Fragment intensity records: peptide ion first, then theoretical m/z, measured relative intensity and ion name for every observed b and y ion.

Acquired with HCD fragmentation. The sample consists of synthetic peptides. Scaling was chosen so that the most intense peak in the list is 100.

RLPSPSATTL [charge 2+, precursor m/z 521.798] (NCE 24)
132.102	21	y1
233.150	83	y2
270.192	9	b2
276.169	1	b5 2+
319.685	1	b6 2+
334.197	14	y3
355.203	5	b7 2+
367.245	1	b3
405.234	2	y4
405.727	25	b8 2+
454.277	22	b4
456.251	18	b9 2+
589.319	14	y6
638.362	14	b6
676.351	1	y7
709.399	52	b7
773.404	7	y8
810.447	100	b8
911.495	36	b9

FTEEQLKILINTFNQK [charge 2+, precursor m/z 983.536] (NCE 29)
147.113	55	y1
389.214	34	y3
507.209	33	b4
637.330	28	y5
748.351	44	b6
751.373	76	y6
794.956	19	y13 2+
859.478	26	y14 2+
864.457	35	y7
876.446	26	b7
910.002	28	y15 2+
977.541	100	y8
989.530	67	b8
1090.625	87	y9
1102.614	51	b9
1215.698	24	b10
1218.720	50	y10
1331.805	45	y11

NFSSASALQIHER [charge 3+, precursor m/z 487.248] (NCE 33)
175.119	44	y1
221.114	9	y3 2+
262.119	53	b2
277.656	5	y4 2+
304.162	39	y2
341.685	7	y5 2+
349.151	7	b3
398.227	29	y6 2+
433.746	23	y7 2+
441.220	100	y3
477.262	50	y8 2+
512.780	27	y9 2+
554.305	85	y4
556.296	22	y10 2+
594.252	1	b6
599.812	21	y11 2+
673.347	1	y12 2+
682.363	85	y5
795.447	61	y6
866.484	36	y7
953.516	45	y8
1024.553	15	y9
1111.585	2	y10
1198.617	1	y11

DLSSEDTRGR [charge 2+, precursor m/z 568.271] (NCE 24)
229.118	5	b2
302.662	3	y5 2+
316.150	1	b3
452.704	5	b8 2+
454.215	9	y8 2+
489.289	18	y4
510.757	100	y9 2+
647.252	10	b6
904.401	7	b8

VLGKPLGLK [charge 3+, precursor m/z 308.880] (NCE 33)
147.113	34	y1
159.113	13	y3 2+
213.160	3	b2
260.197	10	y2
264.181	9	y5 2+
317.218	52	y3
328.229	2	y6 2+
356.739	2	y7 2+
398.276	1	b4
413.281	2	y8 2+
430.302	25	y4
527.355	100	y5
655.450	3	y6
712.472	16	y7

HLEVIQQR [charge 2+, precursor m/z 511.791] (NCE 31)
175.119	13	y1
240.134	9	b4 2+
251.150	61	b2
303.178	4	y2
380.193	9	b3
431.236	6	y3
479.261	7	b4
544.320	12	y4
592.345	3	b5
643.389	20	y5
772.431	100	y6
885.515	46	y7